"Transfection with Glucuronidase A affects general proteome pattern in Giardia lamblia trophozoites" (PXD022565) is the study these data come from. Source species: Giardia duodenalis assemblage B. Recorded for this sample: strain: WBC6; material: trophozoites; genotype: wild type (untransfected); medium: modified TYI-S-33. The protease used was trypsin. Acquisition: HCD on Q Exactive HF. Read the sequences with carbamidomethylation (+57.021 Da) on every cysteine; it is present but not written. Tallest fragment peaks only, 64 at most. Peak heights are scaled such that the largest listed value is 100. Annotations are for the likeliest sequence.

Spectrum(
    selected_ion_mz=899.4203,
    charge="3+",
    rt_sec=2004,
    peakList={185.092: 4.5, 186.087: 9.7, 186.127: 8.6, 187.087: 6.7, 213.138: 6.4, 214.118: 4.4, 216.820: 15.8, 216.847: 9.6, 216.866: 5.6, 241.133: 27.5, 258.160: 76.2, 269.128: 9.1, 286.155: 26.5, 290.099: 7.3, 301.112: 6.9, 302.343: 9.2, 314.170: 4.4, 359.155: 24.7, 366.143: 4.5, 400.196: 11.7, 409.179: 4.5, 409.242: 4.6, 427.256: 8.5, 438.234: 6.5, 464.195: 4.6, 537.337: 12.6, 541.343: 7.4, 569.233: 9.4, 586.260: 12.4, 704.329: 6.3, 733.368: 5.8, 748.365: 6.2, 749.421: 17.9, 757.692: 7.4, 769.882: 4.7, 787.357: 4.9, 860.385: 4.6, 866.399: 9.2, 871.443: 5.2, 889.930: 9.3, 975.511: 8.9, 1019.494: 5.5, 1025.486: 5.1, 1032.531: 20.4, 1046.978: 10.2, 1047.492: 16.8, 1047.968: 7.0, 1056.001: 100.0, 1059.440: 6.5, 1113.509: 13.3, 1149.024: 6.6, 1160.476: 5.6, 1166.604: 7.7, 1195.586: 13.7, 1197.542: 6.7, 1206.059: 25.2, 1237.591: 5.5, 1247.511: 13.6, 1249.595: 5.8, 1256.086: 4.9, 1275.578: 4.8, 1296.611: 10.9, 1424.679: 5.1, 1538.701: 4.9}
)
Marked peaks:
y3 409.242
y4 537.337
y6 749.421
y8 975.511
y9 1032.531
y10 1195.586
y12 1424.679
y13²⁺ 769.882
y19²⁺ 1056.001
y20²⁺ 1113.509
y21²⁺ 1149.024
y22²⁺ 1206.059
b2 286.155
b3 400.196
b5 586.260
b23²⁺ 1275.578
y19-H2O²⁺ 1046.978
y19-NH3²⁺ 1047.492
y22-NH3²⁺ 1197.542
b5-NH3 569.233
a2 258.160
internal PS 185.092
internal NA 186.087
internal VN 214.118
internal NAD 301.112
Possible identities:
1. WVNADPSESTANQTYGPEPDKYVK, almost certain
Modifications: none; Calculated mass: 2695.2402 Da; Matched intensity: 58%; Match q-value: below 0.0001; Measured neutral mass: 2695.239 Da